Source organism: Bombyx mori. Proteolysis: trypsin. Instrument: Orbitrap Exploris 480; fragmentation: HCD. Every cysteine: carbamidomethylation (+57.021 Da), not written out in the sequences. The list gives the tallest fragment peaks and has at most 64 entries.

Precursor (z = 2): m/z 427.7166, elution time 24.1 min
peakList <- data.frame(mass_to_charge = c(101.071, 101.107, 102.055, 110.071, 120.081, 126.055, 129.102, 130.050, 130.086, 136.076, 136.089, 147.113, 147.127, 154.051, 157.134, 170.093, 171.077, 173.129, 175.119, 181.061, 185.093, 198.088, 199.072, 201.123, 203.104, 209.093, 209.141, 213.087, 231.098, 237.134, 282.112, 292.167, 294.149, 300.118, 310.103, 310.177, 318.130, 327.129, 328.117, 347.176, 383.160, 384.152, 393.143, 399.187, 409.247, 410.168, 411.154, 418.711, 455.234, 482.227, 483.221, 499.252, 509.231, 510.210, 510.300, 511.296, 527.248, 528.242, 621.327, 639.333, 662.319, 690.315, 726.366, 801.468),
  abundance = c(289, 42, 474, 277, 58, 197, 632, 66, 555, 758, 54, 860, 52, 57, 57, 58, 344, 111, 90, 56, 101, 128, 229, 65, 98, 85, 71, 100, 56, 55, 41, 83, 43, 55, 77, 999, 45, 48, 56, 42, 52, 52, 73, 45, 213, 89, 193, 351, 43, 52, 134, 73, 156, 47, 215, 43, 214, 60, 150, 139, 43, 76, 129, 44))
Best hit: QSETVYK (99%)
Molecular formula: C37H59N9O14 | Precursor mass error: +0.6 ppm | Share of listed intensity explained: 70% | Bond coverage: 6 of 6 | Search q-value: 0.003 | Order not fixed by the main ion series: none
Peaks accounted for: 101.071: a1, 101.107: K immonium, 102.055: E immonium, 129.102: y1-H2O, 130.086: y1-NH3, 136.076: Y immonium, 147.113: y1, 173.129: int(TV-CO), 198.088: b2-H2O, 199.072: b2-NH3, 201.123: int(TV), 203.104: int(ET-CO), 213.087: int(ET-H2O), 231.098: int(ET), 292.167: y2-H2O, 300.118: int(SET-H2O), 310.177: y2, 318.130: int(SET), 327.129: b3-H2O, 328.117: b3-NH3, 409.247: y3, 418.711: p-H2O 2+, 510.300: y4, 527.248: b5-H2O, 621.327: y5-H2O, 639.333: y5, 690.315: b6-H2O, 726.366: y6